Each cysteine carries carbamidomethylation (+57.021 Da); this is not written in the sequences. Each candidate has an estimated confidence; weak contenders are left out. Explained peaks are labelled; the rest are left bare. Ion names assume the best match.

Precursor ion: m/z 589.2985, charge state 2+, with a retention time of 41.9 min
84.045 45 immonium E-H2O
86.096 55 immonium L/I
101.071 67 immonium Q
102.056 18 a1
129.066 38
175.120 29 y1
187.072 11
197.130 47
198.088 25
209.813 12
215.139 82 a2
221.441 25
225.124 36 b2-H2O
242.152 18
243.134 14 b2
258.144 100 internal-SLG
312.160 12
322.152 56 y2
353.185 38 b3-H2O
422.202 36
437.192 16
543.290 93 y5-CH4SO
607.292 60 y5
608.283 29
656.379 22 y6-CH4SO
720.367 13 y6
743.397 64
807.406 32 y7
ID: ELQSLGLDM(+15.99)R
ID confidence: 0.99
Modifications: oxidation on M9
Elemental formula: C48H84N14O18S
Monoisotopic mass: 1176.5809 Da
Precursor error: +1.3 ppm
Backbone bonds with an ion: 6 of 9
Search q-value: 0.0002
Organism: Streptococcus pneumoniae
Precursor neutral mass: 1176.582 Da

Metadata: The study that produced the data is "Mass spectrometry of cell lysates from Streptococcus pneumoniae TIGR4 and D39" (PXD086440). Species in the dataset: Streptococcus pneumoniae TIGR4 and Streptococcus pneumoniae D39. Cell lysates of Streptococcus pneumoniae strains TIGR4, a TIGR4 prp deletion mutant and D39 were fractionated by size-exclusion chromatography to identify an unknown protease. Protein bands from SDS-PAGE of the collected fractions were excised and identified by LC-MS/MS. Recorded for this sample: strain: TIGR4; genotype: wild type; material: cell lysate; extract: size-exclusion fractions 4-5, >10 kDa, SDS-PAGE band. Proteolysis was carried out with trypsin. Instrument for these spectra: Q Exactive HF.